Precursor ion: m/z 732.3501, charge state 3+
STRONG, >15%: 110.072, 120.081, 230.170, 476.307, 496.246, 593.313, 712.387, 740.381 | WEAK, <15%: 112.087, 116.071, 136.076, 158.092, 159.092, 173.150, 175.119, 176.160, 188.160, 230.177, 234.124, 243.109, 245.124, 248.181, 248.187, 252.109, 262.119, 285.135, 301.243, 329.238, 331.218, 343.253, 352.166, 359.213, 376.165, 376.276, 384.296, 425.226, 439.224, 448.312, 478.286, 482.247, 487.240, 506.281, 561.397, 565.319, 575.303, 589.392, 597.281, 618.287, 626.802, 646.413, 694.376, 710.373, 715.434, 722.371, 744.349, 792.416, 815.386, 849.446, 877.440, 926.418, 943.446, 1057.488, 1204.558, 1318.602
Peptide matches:
1. (+229.16)-EFSFHNFNQAFGFMSR: 99%
Mods: a TMT 6/10/11-plex tag on the N-terminus
Formula: C99[13C]4H140N25[15N]O26S
Calculated monoisotopic mass: 2194.0257 Da
Error: +1.2 ppm
Share of listed intensity explained: 76%
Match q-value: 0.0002
Protein match: Pterin-4-alpha-carbinolamine dehydratase 2 (PCBD2, Q9H0N5)
Residues: 64-79
Neutral mass: 2194.028 Da
Residues the ladder does not order: G12-S15
Peak identities: 110.07 -> immonium H, 112.09 -> immonium R-NH3, 120.08 -> immonium F, 158.09 -> y1-NH3, 175.12 -> y1, 230.17 -> whole tag, 243.11 -> int. NQ, 245.12 -> y2-NH3, 252.11 -> int. HN, 262.12 -> y4-NH3^2, 285.14 -> int. FH, 331.22 -> a1, 352.17 -> int. FGF, 359.21 -> b1, 376.17 -> y3-NH3, 439.22 -> b5^2, 478.29 -> a2, 487.24 -> b6-H2O^2, 496.25 -> b6^2, 506.28 -> b2, 565.32 -> a3, 575.30 -> b3-H2O, 593.31 -> b3, 597.28 -> y5, 618.29 -> b8-NH3^2, 626.80 -> b8^2, 712.39 -> a4, 722.37 -> b4-H2O, 740.38 -> b4, 744.35 -> y6, 815.39 -> y7, 849.45 -> a5, 877.44 -> b5, 926.42 -> y8-NH3, 943.45 -> y8, 1057.49 -> y9, 1204.56 -> y10, 1318.60 -> y11

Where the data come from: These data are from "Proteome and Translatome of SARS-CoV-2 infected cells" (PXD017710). Material from Homo sapiens was analysed. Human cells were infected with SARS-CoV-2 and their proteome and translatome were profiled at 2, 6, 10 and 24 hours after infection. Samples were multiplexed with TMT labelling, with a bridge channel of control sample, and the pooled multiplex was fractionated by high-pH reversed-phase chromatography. Sample conditions: run type: fraction series; material: cells; fraction: 8. Protein digestion was performed with trypsin. Instrument: Q Exactive HF; fragmentation: HCD.